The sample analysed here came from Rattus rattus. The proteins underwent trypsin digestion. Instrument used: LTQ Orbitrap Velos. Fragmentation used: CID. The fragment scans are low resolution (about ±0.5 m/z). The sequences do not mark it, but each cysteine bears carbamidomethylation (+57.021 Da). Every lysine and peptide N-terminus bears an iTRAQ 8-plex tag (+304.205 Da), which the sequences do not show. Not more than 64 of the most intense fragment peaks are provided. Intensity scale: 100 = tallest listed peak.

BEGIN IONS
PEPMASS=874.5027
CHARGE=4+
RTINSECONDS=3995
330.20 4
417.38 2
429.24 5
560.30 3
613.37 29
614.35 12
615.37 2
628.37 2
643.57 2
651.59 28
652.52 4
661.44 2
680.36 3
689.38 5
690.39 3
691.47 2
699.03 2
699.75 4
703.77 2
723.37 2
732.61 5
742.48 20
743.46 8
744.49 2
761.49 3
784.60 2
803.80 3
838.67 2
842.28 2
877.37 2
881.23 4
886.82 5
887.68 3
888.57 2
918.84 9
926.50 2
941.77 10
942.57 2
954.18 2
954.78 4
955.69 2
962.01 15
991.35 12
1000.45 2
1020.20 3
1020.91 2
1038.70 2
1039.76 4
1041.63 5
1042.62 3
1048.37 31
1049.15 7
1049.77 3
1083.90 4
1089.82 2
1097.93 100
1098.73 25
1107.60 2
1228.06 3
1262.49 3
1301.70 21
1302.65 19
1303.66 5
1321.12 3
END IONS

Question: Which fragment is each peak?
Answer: [(613.37, "y5"), (742.48, "y6"), (1041.63, "y9"), (1301.70, "y11"), (651.59, "y11++"), (941.77, "b11++"), (991.35, "b12++"), (1048.37, "b14++"), (1097.93, "b15++"), (614.35, "y5 iso1"), (743.46, "y6 iso1"), (1042.62, "y9 iso1"), (1302.65, "y11 iso1")]

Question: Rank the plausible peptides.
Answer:
#1 VLKNNIDSIFEVGGVPYSVLEPVLER (90%)

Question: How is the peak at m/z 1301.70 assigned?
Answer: Peak m/z 1301.70 -> y11: the last 11 residues (PYSVLEPVLER), charge 1+.

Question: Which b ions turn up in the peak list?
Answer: b11, b12, b14 and b15.

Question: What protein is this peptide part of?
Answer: Elongin-A (Eloa, Q63187, Rattus norvegicus), residues 557 to 582.

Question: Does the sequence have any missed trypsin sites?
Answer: No cut occurred after K3, so the count is 1.